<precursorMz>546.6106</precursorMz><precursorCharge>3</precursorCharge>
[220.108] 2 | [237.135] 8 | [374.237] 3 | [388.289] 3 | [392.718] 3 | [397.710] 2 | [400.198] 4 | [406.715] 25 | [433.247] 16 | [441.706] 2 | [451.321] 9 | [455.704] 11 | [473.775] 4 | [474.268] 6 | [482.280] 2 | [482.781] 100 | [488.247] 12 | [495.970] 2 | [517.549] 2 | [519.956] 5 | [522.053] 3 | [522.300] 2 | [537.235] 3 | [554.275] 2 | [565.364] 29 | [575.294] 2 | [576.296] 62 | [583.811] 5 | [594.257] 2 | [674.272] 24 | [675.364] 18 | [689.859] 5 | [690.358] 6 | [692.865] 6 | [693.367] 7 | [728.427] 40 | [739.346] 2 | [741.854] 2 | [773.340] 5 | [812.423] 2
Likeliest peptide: [+304.2071]-S[+79.9663]SDVHYNK[+304.2071]
ID confidence: 0.95
Other candidates: none found
Mods: a TMTpro tag on the N-terminus, phosphorylation on S1 and a TMTpro tag on K8 | Formula: C56[13C]14H111N14[15N]4O24P | Monoisotopic mass: 1636.8107 Da | Precursor error: -0.5 ppm | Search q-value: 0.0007 | Species: Plasmodium falciparum | Order not fixed by the main ion series: S2-D3
Peak identities: 237.135 is VH internal; 400.198 is VHY internal; 406.715 is b5-H3PO4²⁺; 433.247 is y4²⁺; 451.321 is y1; 455.704 is b5²⁺; 474.268 is y5-NH3²⁺; 482.781 is y5²⁺; 488.247 is b6-H3PO4²⁺; 537.235 is b6²⁺; 565.364 is y2; 575.294 is y7-NH3²⁺; 576.296 is b3-H3PO4; 583.811 is y7²⁺; 594.257 is b7²⁺; 674.272 is b3; 675.364 is b4-H3PO4; 728.427 is y3; 773.340 is b4; 812.423 is b5-H3PO4

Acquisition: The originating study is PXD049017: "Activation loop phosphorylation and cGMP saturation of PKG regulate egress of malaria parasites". Species sampled: Plasmodium falciparum 3D7. Conditions of this sample: strain: 3D7; material: schizonts; treatment: compound 2 for 2 h then washout for 15 min; extract: phosphopeptides (SMOAC TiO2 and Fe-NTA), high pH reversed-phase fraction; tmt mix: PKG-GFP control, pkg T695A and pkg T695E lines (rapamycin treated), 3 biological x 2 technical replicates; fraction: 4. Peptides were generated by digestion with trypsin. The peptide ions were fragmented by CID; the mass spectrometer was Orbitrap Eclipse.